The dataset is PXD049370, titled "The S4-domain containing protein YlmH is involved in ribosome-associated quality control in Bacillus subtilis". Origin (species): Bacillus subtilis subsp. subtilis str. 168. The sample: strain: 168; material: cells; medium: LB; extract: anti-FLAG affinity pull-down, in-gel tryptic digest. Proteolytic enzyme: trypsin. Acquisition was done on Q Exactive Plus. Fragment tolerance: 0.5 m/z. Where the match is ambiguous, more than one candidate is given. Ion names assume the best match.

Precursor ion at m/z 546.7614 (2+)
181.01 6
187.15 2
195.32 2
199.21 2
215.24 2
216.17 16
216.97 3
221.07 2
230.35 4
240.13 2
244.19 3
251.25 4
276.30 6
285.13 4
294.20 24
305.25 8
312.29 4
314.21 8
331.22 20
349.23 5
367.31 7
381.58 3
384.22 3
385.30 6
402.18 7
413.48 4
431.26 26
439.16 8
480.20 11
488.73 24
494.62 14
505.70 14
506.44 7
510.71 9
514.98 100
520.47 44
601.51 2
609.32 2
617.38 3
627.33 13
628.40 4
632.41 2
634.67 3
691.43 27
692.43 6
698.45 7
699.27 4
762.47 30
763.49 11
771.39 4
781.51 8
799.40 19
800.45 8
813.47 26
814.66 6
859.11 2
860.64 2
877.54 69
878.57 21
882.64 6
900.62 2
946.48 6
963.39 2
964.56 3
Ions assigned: y2 +M[Oxidation]K = 294.20, y3 +H = 431.26, y5 +FL = 691.43, y6 +A = 762.47, y7 +D = 877.54, y7++ = 439.16, b2 +SQ = 216.17, b3 +D = 331.22, b4 +A = 402.18, b7 +FLH = 799.40, b8 +M[Oxidation] = 946.48, y2-H2O = 276.30, b2-NH3 = 199.21, b3-NH3 = 314.21, b4-H2O = 384.22, b7-H2O = 781.51, y5 iso1 = 692.43, y6 iso1 = 763.49, b7 iso1 = 800.45, y7 iso1 = 878.57
Top candidate: SQDAFLHM[Oxidation]K - very high, 99%
Monoisotopic mass: 1091.5070 Da; Explained intensity: 46%; Bond coverage: 6 of 8; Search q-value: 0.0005; Source protein: Quinol oxidase subunit 1 (qoxB, P34956); Residues: 557-565; Protein's organism: Bacillus subtilis; Residues whose order the peaks leave open: S1-Q2, F5-L6